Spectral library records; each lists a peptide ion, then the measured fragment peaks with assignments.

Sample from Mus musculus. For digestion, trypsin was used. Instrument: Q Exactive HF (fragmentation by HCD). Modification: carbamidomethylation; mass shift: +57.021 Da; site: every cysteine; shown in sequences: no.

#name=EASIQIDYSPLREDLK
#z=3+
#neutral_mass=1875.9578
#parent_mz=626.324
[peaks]
mz 120.081 abund 60
mz 129.102 abund 51 y1-H2O
mz 130.086 abund 43 y1-NH3
mz 136.075 abund 74 Imm-Y
mz 147.112 abund 72 y1
mz 155.081 abund 31
mz 155.117 abund 20
mz 173.091 abund 53 a2
mz 173.128 abund 84 int. SI-CO
mz 183.076 abund 30 b2-H2O
mz 186.123 abund 21
mz 197.128 abund 32
mz 201.087 abund 22 b2
mz 201.123 abund 31 int. SI
mz 214.154 abund 32 int. IQ-CO
mz 225.121 abund 14
mz 242.149 abund 24 int. IQ
mz 251.099 abund 22 int. YS
mz 252.096 abund 16
mz 260.196 abund 100 y2
mz 270.107 abund 36 b3-H2O
mz 288.117 abund 15 b3
mz 329.183 abund 18 int. SIQ
mz 337.186 abund 38
mz 355.197 abund 28
mz 383.191 abund 19 b4-H2O
mz 560.802 abund 22 y9^2
mz 618.316 abund 21 y10^2
mz 674.852 abund 24 y11^2
mz 729.872 abund 14 y12-H2O^2
mz 730.372 abund 34 y12-NH3^2
mz 861.407 abund 21
mz 870.502 abund 41 y7
mz 957.527 abund 32 y8
mz 976.427 abund 23
mz 1089.512 abund 24
mz 1120.593 abund 26 y9
mz 1200.560 abund 16 b11-NH3
mz 1217.583 abund 17 b11
mz 1235.622 abund 40 y10
Reliability: 99%